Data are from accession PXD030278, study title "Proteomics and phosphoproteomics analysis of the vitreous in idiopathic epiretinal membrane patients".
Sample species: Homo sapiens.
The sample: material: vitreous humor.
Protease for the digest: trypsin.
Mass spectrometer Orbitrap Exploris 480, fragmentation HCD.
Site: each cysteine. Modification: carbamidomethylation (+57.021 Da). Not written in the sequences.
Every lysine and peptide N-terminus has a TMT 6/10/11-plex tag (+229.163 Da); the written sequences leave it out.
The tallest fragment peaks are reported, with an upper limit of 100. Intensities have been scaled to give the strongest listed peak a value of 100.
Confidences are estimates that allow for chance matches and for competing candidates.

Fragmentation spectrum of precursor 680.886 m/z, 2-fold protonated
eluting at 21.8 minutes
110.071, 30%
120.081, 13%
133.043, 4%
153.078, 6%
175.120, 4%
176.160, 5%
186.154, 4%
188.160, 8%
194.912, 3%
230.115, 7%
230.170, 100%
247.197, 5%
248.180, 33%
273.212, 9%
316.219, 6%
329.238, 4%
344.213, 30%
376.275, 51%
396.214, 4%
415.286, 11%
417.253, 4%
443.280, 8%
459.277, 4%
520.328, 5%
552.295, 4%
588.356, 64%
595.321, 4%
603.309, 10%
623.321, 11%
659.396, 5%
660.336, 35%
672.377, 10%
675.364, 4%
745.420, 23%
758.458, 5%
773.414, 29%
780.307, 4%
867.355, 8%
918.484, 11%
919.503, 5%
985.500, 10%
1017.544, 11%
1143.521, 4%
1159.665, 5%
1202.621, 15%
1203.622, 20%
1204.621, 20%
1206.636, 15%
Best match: NVCGIPDK [almost certain]
Modified residues: only the fixed ones | Explained intensity: 61% | Bonds covered: 6 of 7 | From protein: MAM domain-containing glycosylphosphatidylinositol anchor protein 1 (MDGA1, Q8NFP4) | Residues: 220-227 | Organism: Homo sapiens | Order not fixed by the main ion series: P6-D7
Fragment ions: immonium C(cam) = 133.04, cleaved tag = 230.17, a1 = 316.22, b1 = 344.21, y1 = 376.28, a2 = 415.29, b2 = 443.28, y3 = 588.36, b3 = 603.31, b4 = 660.34, parent-NH3 2+ = 672.38, a5 = 745.42, y5 = 758.46, b5 = 773.41, y6 = 918.48, b7 = 985.50, y7 = 1017.54